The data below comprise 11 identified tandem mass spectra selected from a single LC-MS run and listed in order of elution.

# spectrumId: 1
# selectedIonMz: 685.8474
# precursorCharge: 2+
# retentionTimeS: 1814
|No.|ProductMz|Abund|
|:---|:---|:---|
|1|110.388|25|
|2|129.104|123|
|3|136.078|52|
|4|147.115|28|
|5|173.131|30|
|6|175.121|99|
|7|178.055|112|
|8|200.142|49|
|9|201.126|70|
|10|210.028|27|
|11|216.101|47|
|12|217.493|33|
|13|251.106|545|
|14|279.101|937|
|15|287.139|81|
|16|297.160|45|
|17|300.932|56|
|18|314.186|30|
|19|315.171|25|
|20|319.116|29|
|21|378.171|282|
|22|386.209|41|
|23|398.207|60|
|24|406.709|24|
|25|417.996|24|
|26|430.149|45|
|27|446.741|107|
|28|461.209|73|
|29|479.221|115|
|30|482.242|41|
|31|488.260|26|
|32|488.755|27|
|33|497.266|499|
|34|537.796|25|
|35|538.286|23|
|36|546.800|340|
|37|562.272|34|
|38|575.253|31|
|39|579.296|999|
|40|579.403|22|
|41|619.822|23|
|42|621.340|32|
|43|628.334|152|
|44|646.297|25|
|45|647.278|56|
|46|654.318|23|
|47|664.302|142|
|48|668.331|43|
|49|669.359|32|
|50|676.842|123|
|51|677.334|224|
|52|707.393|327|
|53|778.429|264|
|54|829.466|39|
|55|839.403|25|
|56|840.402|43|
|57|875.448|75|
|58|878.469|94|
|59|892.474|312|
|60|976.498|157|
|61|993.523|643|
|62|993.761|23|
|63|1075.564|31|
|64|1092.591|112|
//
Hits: {"DYVTNAKPSGYR": "98%"}
Monoisotopic mass: 1369.6626 Da
Mass error: +12.8 ppm
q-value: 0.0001
Precursor neutral mass: 1369.680 Da
Order taken from the database: S9-Y11
Peak assignments: y5 = 579.296 | b2 = 279.101 | y9 = 993.523 | a2 = 251.106 | y9^2+ = 497.266 | y10^2+ = 546.800 | y6 = 707.393 | y8 = 892.474 | b3 = 378.171 | y7 = 778.429 | parent-NH3^2+ = 677.334 | y9-NH3 = 976.498 | y11^2+ = 628.334 | b6 = 664.302 | parent-H2O^2+ = 676.842 | b4 = 479.221 | y10 = 1092.591 | y8^2+ = 446.741 | y1 = 175.121 | internal TNA = 287.139 | y8-NH3 = 875.448 | b4-H2O = 461.209 | internal VT = 201.126 | b6-NH3 = 647.278 | imm. Y = 136.078 | internal AK = 200.142 | internal TN = 216.101 | internal VTN-H2O = 297.160 | y4 = 482.242 | internal VTNA = 386.209 | y5-NH3 = 562.272 | b5-H2O = 575.253 | y10-NH3 = 1075.564 | internal NAK = 314.186 | internal VT-CO = 173.131 | y9-NH3^2+ = 488.755 | y9-H2O^2+ = 488.260 | b6-H2O = 646.297 | internal VTN = 315.171 | y10-H2O^2+ = 537.796 | y11-NH3^2+ = 619.822 | y10-NH3^2+ = 538.286

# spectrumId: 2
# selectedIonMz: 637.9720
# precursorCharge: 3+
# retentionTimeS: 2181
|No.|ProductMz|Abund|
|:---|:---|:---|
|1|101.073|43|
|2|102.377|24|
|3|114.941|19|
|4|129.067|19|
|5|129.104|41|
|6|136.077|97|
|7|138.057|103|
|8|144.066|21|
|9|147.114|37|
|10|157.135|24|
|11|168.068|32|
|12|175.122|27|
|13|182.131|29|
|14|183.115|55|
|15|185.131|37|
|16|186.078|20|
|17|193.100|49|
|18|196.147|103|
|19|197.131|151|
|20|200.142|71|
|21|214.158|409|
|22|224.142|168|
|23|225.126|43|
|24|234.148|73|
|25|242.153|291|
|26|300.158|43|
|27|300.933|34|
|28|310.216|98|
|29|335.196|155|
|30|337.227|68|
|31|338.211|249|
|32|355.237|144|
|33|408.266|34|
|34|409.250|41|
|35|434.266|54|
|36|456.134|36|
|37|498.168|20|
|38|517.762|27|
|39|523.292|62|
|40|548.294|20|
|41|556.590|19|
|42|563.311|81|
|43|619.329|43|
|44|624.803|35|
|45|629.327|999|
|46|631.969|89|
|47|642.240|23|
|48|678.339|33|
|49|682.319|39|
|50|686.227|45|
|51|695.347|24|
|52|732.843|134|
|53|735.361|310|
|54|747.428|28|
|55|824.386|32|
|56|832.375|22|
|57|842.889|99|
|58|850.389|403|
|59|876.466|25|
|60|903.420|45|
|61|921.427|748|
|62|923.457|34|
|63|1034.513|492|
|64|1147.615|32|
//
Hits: {"QVGYTDDEQEKAEMIR": "90%"}
Monoisotopic mass: 1910.8680 Da
Mass error: +13.7 ppm
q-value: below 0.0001
Protein's organism: Leuconostoc gelidum
Precursor neutral mass: 1910.894 Da
Order taken from the database: Q1-V2, G3-Y4, D7-Q9, E13-I15
Peak assignments: y12^2+ = 732.843 | y14^2+ = 842.889 | imm. Y = 136.077 | parent-H2O^3+ = 631.969 | a2 = 200.142 | y5 = 619.329 | a1 = 101.073 | y11^2+ = 682.319 | y10^2+ = 624.803 | y6 = 747.428 | y1 = 175.122 | y7 = 876.466 | y4 = 548.294
Probably mixed in: QLIADGDEVTSK/2 at m/z 638.33, with y1 = 147.114 | y2 = 234.148 | b2 = 242.153 | y3 = 335.196 | b3 = 355.237 | y4 = 434.266 | y5 = 563.311 | y6 = 678.339 | y7 = 735.361 | y8 = 850.389 | y9 = 921.427 | y10 = 1034.513

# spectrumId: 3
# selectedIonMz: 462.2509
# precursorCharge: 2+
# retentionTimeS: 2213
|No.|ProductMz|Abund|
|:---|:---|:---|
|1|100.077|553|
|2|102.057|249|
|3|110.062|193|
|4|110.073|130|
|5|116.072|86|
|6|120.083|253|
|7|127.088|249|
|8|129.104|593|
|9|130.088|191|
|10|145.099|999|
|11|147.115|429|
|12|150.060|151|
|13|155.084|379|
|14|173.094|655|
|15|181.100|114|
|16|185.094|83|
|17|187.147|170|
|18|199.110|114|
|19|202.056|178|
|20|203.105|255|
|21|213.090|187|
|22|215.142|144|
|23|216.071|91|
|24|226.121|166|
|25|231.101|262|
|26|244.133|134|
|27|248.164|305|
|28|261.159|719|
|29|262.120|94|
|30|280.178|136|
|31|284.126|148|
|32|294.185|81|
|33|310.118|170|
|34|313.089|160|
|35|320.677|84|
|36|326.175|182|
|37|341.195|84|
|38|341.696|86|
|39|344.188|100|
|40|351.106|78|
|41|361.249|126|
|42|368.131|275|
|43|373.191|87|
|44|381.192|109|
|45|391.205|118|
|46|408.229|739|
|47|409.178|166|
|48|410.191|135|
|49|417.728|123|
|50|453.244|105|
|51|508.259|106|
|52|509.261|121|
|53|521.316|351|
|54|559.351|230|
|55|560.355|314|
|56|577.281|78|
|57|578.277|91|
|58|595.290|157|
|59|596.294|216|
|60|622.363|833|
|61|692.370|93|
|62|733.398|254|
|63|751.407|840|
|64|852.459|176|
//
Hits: {"ATETLFNK": "99%"}
Monoisotopic mass: 922.4760 Da
Mass error: +12.2 ppm
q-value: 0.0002
Precursor neutral mass: 922.487 Da
Order taken from the database: none
Peak assignments: a2 = 145.099 | y6 = 751.407 | y5 = 622.363 | y3 = 408.229 | y2 = 261.159 | b2 = 173.094 | y1-H2O = 129.104 | y1 = 147.115 | b2-H2O = 155.084 | y4 = 521.316 | internal TE = 231.101 | internal TE-CO = 203.105 | y6-H2O = 733.398 | imm. F = 120.083 | imm. E = 102.057 | y1-NH3 = 130.088 | internal TE-H2O = 213.090 | internal ETL-H2O = 326.175 | y7 = 852.459 | internal TL-CO = 187.147 | b3-H2O = 284.126 | internal TL = 215.142 | y2-NH3 = 244.133 | y7-H2O^2+ = 417.728 | y3-NH3 = 391.205 | parent-H2O^2+ = 453.244 | internal ETL = 344.188 | internal FN = 262.120
Probably mixed in: VGDHVSINPTITK/3 at m/z 460.93, with y2 = 248.164 | y3 = 361.249 | b5 = 508.259 | y5 = 559.351 | b6 = 595.290

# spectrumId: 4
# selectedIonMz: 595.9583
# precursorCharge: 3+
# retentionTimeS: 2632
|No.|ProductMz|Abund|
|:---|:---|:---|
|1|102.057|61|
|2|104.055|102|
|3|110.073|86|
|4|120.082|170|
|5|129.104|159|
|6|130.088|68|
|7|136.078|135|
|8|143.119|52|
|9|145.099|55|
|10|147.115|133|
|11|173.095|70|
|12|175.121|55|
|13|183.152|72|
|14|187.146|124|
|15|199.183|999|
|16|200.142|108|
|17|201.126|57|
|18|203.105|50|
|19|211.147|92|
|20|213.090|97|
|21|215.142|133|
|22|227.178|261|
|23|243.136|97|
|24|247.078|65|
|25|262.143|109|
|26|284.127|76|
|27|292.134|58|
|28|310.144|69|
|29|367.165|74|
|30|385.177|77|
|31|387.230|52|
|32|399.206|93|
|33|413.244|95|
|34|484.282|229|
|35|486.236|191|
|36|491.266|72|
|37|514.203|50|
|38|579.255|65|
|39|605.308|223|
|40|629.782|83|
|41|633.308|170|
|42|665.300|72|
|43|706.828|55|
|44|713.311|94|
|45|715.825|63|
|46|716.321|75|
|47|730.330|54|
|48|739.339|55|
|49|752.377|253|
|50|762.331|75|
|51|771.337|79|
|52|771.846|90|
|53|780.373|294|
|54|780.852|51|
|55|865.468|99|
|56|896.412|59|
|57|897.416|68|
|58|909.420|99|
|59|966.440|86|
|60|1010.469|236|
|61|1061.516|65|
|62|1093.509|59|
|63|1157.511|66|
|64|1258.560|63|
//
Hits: {"IIETATM[Oxidation]TEFFSHDK": "99%"}
Monoisotopic mass: 1784.8291 Da
Mass error: +13.4 ppm
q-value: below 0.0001
Precursor neutral mass: 1784.853 Da
Order taken from the database: none
Peak assignments: a2 = 199.183 | y6 = 780.373 | b2 = 227.178 | y8 = 1010.469 | y4 = 486.236 | imm. F = 120.082 | y5 = 633.308 | y1-H2O = 129.104 | y1 = 147.115 | internal IE-CO = 215.142 | y2 = 262.143 | imm. M = 104.055 | y7 = 909.420 | internal IE = 243.136 | y3 = 399.206 | imm. H = 110.073 | y10^2+ = 629.782 | y13-H2O^2+ = 771.337 | y12^2+ isotope = 716.321 | y11^2+ = 665.300 | internal TA = 173.095 | y1-NH3 = 130.088 | y9 = 1157.511 | y9^2+ = 579.255 | y10 = 1258.560 | y12^2+ = 715.825 | imm. E = 102.057 | y9-CH4SO = 1093.509 | internal TA-CO = 145.099 | y12-H2O^2+ = 706.828

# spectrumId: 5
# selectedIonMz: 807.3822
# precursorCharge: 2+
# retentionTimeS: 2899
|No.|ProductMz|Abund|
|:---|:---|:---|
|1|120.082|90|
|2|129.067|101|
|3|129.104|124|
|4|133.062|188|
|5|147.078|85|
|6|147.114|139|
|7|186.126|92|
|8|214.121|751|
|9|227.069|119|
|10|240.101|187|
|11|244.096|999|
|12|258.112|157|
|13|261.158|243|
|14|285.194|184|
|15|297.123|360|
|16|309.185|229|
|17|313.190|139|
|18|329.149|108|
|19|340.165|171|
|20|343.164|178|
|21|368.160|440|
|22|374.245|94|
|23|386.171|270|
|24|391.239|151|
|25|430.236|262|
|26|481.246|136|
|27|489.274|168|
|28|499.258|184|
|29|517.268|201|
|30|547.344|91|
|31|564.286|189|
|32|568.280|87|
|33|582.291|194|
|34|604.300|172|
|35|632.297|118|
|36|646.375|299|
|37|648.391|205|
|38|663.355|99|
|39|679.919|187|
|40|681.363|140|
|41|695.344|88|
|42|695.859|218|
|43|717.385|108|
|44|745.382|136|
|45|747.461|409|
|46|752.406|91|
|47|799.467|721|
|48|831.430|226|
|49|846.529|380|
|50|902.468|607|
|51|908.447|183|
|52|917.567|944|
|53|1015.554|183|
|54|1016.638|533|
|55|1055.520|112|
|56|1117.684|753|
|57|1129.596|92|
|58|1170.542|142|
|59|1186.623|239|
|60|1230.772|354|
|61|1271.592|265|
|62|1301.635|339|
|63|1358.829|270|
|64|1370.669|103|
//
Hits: {"DQVTDFYLDSPGEK": "99%"}
Monoisotopic mass: 1612.7257 Da
Mass error: +15.0 ppm
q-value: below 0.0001
Protein's organism: Leuconostoc gelidum
Precursor neutral mass: 1612.750 Da
Order taken from the database: D1-Q2, P11-E13
Peak assignments: b2 = 244.096 | y11 = 1271.592 | y4 = 430.236 | y5 = 517.268 | y5-H2O = 499.258 | y8 = 908.447 | b3 = 343.164 | y10 = 1170.542 | y1 = 147.114 | y7 = 745.382 | y1-H2O = 129.104 | b2-NH3 = 227.069 | y6 = 632.297 | y9 = 1055.520 | y12 = 1370.669 | imm. F = 120.082
Probably mixed in: GGVVDGNIANLDDINK/2 at m/z 807.42, with b3 = 214.121 | y2 = 261.158 | b4 = 313.190 | y3 = 374.245 | y4 = 489.274 | y5 = 604.300 | y6 = 717.385 | y7 = 831.430 | y8 = 902.468 | y9 = 1015.554 | y10 = 1129.596 | y11 = 1186.623

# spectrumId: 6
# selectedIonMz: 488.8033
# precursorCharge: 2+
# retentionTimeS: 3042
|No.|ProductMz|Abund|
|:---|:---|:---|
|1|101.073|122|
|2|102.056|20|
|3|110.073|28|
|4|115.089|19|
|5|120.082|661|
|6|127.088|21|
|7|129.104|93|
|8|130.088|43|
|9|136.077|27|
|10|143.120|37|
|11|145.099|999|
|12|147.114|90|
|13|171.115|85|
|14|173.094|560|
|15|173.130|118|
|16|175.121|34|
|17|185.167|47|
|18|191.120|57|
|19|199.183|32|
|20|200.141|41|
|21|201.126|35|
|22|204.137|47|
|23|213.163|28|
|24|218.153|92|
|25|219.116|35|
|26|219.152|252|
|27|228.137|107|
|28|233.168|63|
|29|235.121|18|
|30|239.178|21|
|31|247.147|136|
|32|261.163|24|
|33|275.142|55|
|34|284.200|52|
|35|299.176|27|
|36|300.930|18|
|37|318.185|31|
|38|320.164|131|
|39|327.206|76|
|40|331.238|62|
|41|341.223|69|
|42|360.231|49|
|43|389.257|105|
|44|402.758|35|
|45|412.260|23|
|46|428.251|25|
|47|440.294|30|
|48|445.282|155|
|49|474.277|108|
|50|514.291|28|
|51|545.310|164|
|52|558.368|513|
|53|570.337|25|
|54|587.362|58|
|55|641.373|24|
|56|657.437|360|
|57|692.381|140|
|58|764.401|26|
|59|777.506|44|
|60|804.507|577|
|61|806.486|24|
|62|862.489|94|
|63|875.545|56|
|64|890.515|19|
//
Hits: {"TAFVLNIAK": "99%"}
Monoisotopic mass: 975.5753 Da
Mass error: +17.1 ppm
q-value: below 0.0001
Precursor neutral mass: 975.592 Da
Order taken from the database: none
Peak assignments: a2 = 145.099 | imm. F = 120.082 | y7 = 804.507 | b2 = 173.094 | y5 = 558.368 | y6 = 657.437 | internal FV-CO = 219.152 | y4 = 445.282 | internal FV = 247.147 | b3 = 320.164 | internal FVLN = 474.277 | internal LN = 228.137 | y1-H2O = 129.104 | y2 = 218.153 | y1 = 147.114 | internal VLN = 327.206 | internal LNI = 341.223 | y3 = 331.238 | internal AF-CO = 191.120 | y8 = 875.545 | internal FVL = 360.231 | internal VL-CO = 185.167 | y1-NH3 = 130.088 | y2-H2O = 200.141 | internal AF = 219.116 | y7^2+ = 402.758 | y2-NH3 = 201.126 | internal AFV = 318.185 | internal VLNI = 440.294 | internal VL = 213.163 | internal NIA = 299.176 | y4-NH3 = 428.251 | internal LNIA = 412.260

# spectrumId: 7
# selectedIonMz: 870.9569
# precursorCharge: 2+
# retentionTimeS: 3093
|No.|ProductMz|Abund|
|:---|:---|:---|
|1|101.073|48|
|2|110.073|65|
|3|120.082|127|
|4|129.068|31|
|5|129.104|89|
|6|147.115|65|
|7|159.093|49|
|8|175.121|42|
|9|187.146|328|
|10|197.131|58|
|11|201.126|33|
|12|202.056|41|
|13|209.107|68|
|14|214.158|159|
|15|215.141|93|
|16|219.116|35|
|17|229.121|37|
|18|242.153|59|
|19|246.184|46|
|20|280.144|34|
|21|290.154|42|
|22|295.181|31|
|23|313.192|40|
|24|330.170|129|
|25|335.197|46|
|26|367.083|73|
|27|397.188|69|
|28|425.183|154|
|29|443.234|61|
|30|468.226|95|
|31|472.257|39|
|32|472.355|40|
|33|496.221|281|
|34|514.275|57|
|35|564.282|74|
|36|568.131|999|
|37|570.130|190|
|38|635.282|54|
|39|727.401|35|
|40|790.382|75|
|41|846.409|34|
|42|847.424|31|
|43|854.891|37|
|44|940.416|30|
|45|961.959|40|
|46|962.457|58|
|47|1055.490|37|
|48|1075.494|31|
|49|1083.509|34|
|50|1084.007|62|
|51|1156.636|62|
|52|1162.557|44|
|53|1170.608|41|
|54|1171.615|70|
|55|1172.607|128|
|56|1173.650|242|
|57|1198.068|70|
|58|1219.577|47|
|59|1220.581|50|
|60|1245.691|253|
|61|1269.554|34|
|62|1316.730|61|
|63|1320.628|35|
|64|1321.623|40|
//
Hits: {"SEAHAPMSTEIDLLVK": "90%"}
Monoisotopic mass: 1739.8764 Da
Mass error: +13.1 ppm
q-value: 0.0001
Protein's organism: Leuconostoc gelidum
Precursor neutral mass: 1739.899 Da
Order taken from the database: S1-A3, P6-D12
Peak assignments: b5 = 496.221 | y11 = 1245.691 | b4 = 425.183 | a5 = 468.226 | y1-H2O = 129.104 | a4 = 397.188 | y1 = 147.115 | imm. H = 110.073 | y12 = 1316.730 | b12^2+ = 635.282 | y2 = 246.184 | y4 = 472.355 | y13^2+ = 727.401 | b12 = 1269.554

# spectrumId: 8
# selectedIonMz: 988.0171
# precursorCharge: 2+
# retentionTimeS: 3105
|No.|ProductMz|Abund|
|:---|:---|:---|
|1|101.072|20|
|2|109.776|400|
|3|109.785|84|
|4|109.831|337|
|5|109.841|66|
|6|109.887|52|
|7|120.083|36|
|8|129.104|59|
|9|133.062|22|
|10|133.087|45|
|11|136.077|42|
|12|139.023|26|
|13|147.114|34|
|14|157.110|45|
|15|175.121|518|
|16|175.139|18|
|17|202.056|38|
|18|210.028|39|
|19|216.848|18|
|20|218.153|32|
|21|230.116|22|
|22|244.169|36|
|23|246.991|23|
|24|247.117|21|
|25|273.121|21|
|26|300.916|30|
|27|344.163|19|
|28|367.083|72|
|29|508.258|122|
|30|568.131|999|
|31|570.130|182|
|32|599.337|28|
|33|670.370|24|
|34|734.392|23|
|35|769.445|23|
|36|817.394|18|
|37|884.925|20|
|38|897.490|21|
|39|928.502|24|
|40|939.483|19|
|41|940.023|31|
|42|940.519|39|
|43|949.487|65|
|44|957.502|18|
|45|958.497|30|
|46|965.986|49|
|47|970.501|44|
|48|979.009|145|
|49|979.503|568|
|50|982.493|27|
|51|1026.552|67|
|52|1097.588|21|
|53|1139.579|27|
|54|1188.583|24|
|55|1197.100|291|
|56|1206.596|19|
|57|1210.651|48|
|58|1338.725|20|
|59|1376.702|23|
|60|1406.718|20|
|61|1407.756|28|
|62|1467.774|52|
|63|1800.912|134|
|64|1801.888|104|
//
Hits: {"RTNQVAVQEAIQEFADR": "99%"}
Monoisotopic mass: 1973.9919 Da
Mass error: +14.0 ppm
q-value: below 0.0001
Precursor neutral mass: 1974.020 Da
Order taken from the database: R1-V5, F14-D16
Peak assignments: parent-NH3^2+ = 979.503 | y1 = 175.121 | parent-H2O^2+ = 979.009 | b16 = 1800.912 | y4 = 508.258 | y16-NH3 = 1801.888 | b9 = 1026.552 | y8 = 949.487 | b13 = 1467.774 | b11 = 1210.651 | y1-H2O = 157.110 | imm. F = 120.083 | b5 = 599.337 | b6 = 670.370 | y10-H2O = 1188.583 | b13^2+ = 734.392 | y12 = 1376.702 | b7 = 769.445 | b10 = 1097.588 | b8 = 897.490 | y2-NH3 = 273.121 | b12 = 1338.725 | imm. Q = 101.072 | y3-NH3 = 344.163 | y10 = 1206.596

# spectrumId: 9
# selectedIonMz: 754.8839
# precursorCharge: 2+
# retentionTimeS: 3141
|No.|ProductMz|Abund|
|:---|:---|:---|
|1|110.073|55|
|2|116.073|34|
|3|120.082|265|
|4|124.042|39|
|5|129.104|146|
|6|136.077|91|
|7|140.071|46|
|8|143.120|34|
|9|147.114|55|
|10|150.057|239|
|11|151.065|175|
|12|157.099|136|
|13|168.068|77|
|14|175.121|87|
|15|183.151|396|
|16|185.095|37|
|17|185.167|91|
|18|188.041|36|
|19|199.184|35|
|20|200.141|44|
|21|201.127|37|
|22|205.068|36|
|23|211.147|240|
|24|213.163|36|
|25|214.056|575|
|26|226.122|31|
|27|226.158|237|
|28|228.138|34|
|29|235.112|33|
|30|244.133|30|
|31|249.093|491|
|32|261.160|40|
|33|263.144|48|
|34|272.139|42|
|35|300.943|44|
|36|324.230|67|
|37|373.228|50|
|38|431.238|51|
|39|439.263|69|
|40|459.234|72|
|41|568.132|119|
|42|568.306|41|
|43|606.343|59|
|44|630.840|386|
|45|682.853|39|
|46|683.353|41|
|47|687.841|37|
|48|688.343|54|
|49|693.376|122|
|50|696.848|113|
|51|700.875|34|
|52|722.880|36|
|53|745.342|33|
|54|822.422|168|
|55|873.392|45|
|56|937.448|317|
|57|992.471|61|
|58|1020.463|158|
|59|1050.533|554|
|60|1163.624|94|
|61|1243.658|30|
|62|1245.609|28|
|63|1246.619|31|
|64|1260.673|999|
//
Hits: {"TM[Oxidation]PILDESGNLFR": "99%"}
Monoisotopic mass: 1507.7341 Da
Mass error: +12.7 ppm
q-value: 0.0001
Precursor neutral mass: 1507.753 Da
Order taken from the database: T1-M2, G9-F12
Peak assignments: y11 = 1260.673 | y9 = 1050.533 | b2 = 249.093 | internal PI-CO = 183.151 | y11^2+ = 630.840 | y8 = 937.448 | imm. F = 120.082 | internal PI = 211.147 | y7 = 822.422 | y6 = 693.376 | y10 = 1163.624 | y1 = 175.121 | b4 = 459.234 | internal PILD = 439.263 | internal PIL = 324.230 | y5 = 606.343 | a4 = 431.238 | internal NL-CO = 200.141 | internal PILDE = 568.306 | b2-CH4SO = 185.095 | parent-CH4SO^2+ = 722.880 | internal NL = 228.138 | y11-NH3 = 1243.658

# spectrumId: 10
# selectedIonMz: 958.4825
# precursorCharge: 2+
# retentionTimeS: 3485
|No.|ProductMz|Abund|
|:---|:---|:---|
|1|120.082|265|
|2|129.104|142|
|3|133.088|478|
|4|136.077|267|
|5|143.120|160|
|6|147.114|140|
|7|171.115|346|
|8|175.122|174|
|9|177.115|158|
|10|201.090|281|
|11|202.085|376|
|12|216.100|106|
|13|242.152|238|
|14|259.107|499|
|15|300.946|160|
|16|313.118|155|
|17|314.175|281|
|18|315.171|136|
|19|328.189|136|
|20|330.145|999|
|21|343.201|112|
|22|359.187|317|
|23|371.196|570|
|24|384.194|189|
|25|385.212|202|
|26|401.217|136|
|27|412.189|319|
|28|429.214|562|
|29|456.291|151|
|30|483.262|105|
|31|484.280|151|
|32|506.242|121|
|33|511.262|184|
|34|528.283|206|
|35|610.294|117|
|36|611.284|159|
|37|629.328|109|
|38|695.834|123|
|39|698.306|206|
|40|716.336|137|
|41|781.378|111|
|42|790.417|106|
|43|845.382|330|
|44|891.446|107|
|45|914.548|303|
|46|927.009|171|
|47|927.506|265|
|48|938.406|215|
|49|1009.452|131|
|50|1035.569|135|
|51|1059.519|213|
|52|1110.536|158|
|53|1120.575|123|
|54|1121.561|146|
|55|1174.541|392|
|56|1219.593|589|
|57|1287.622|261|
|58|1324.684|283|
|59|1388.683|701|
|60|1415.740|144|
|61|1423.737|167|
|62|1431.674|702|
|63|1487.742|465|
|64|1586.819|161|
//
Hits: {"NSGAVVTLDTLFSTM[Oxidation]SEK": "99%"}
Monoisotopic mass: 1914.9245 Da
Mass error: +13.6 ppm
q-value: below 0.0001
Precursor neutral mass: 1914.950 Da
Order taken from the database: N1-S2, T10-L11, T14-E17
Peak assignments: b4 = 330.145 | y12 = 1388.683 | b5 = 429.214 | b3 = 259.107 | y13 = 1487.742 | y10 = 1174.541 | b2 = 202.085 | y7 = 845.382 | b5-NH3 = 412.189 | y12-CH4SO = 1324.684 | imm. F = 120.082 | y11 = 1287.622 | y9 = 1059.519 | y6 = 698.306 | b6 = 528.283 | b6-NH3 = 511.262 | y13-CH4SO = 1423.737 | y14 = 1586.819 | y5 = 611.284 | y10-CH4SO = 1110.536 | b4-NH3 = 313.118 | y1-H2O = 129.104 | y1 = 147.114 | internal SGAV = 315.171 | a5 = 401.217 | y7-CH4SO = 781.378 | b7 = 629.328 | internal SGA = 216.100

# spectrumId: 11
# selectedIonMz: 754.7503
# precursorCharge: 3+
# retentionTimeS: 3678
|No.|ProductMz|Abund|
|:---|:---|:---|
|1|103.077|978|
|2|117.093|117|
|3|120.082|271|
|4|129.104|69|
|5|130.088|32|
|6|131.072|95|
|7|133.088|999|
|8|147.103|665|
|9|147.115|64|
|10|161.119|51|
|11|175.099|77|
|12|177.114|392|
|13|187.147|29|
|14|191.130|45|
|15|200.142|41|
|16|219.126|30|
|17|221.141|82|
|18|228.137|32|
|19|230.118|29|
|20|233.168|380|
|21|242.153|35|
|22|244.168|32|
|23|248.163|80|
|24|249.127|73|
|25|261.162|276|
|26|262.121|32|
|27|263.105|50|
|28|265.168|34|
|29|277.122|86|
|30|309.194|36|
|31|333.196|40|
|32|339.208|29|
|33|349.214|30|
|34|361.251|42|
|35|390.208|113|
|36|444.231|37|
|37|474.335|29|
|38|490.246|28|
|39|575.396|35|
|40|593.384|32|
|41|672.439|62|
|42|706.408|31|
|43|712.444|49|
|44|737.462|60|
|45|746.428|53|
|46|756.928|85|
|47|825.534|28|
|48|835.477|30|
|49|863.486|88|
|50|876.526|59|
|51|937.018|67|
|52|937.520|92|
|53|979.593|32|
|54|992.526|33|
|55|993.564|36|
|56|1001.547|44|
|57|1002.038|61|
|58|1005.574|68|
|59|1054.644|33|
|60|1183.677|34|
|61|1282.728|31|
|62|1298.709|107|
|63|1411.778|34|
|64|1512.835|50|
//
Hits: {"IFEFGGVTIDETQLHTLLTK": "99%"}
Monoisotopic mass: 2261.1943 Da
Mass error: +15.3 ppm
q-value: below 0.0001
Precursor neutral mass: 2261.229 Da
Order taken from the database: I1-F2, G5-V7, T12-Q13, H15-T16
Peak assignments: a2 = 233.168 | b2 = 261.162 | imm. F = 120.082 | b3 = 390.208 | y11 = 1298.709 | y17^2+ isotope = 937.520 | y16^2+ = 863.486 | y13^2+ = 756.928 | y2 = 248.163 | y1-H2O = 129.104 | y17^2+ = 937.018 | y1 = 147.115 | y13 = 1512.835 | y6 = 712.444 | y18^2+ = 1001.547 | y3 = 361.251 | y12 = 1411.778 | y10 = 1183.677 | y9 = 1054.644 | y18-H2O^2+ = 992.526 | y1-NH3 = 130.088 | internal FGG = 262.121 | y12^2+ = 706.408 | y4 = 474.335 | y7 = 825.534
Probably mixed in: FDLQEGFPLLTTK/2 at m/z 754.91, with b2 = 263.105 | y3 = 349.214 | y6 = 672.439 | y8 = 876.526 | y9 = 1005.574

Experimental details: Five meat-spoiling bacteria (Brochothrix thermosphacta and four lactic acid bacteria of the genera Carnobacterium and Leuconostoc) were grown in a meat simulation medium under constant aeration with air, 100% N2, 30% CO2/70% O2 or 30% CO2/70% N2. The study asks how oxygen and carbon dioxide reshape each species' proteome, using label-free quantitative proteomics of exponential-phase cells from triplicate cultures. Recorded for this sample: material: bacterial cells; medium: meat simulation medium; time: exponential growth phase. Digestion of the proteins employed trypsin. The mass spectrometer used was Q Exactive HF-X, with HCD as the fragmentation method.